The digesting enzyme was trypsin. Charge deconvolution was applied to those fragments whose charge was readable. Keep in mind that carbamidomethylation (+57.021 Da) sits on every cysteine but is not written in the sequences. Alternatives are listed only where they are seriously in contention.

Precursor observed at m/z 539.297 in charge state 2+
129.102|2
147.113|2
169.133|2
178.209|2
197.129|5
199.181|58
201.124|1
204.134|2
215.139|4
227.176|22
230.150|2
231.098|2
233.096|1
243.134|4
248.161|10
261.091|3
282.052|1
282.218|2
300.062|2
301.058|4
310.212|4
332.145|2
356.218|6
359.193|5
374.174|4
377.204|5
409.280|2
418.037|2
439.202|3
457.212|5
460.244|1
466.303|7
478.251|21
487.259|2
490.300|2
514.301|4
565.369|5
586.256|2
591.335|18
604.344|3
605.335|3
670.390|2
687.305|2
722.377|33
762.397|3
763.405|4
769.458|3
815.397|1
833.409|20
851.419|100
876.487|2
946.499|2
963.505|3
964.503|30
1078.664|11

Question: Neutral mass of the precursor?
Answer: 1076.579 Da, obtained as 2 × (m/z − 1.00728).

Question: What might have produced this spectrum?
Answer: LLEMLTETK [0.99]

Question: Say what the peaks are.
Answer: y_1-H2O (129.102); y_1 (147.113); LT-H2O internal (197.129); a_2 (199.181); LT internal (215.139); b_2 (227.176); y_2-H2O (230.150); TE internal (231.098); EM-CO internal (233.096); LE internal (243.134); y_2 (248.161); EM internal (261.091); TET internal (332.145); b_3 (356.218); y_3-H2O (359.193); LEM internal (374.174); y_3 (377.204); y_4-H2O (460.244); y_4 (478.251); b_4 (487.259); y_5 (591.335); y_6 (722.377); y_7-H2O (833.409); y_7 (851.419); y_8-H2O (946.499); y_8 (964.503)

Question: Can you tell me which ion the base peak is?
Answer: Peak m/z 851.419 -> y_7: the last 7 residues (EMLTETK), charge 1+.

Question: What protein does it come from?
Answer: Beta-parvin (LOC113495957, A0A7E5VQY7, Trichoplusia ni), residues 126 to 134.

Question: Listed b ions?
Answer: b2, b3 and b4.